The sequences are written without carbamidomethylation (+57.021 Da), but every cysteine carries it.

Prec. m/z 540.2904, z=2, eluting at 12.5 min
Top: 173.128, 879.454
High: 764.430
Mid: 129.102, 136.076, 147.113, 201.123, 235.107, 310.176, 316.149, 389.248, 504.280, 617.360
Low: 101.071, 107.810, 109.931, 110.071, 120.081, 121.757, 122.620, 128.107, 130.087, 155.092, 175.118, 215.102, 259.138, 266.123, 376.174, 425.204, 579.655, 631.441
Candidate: TVDFIDLTR
Confidence: 99%
Residues the ladder does not order: T1-V2, L7-T8
Peak identities: 120.081 [F immonium], 173.128 [a2], 175.118 [y1], 201.123 [b2], 215.102 [internal-VD], 259.138 [y2-NH3], 316.149 [b3], 389.248 [y3], 504.280 [y4], 617.360 [y5], 764.430 [y6], 879.454 [y7]

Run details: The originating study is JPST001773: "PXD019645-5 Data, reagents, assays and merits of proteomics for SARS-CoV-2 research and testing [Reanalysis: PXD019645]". Proteins were cut into peptides with trypsin. Note that the instrument was Orbitrap Fusion Lumos.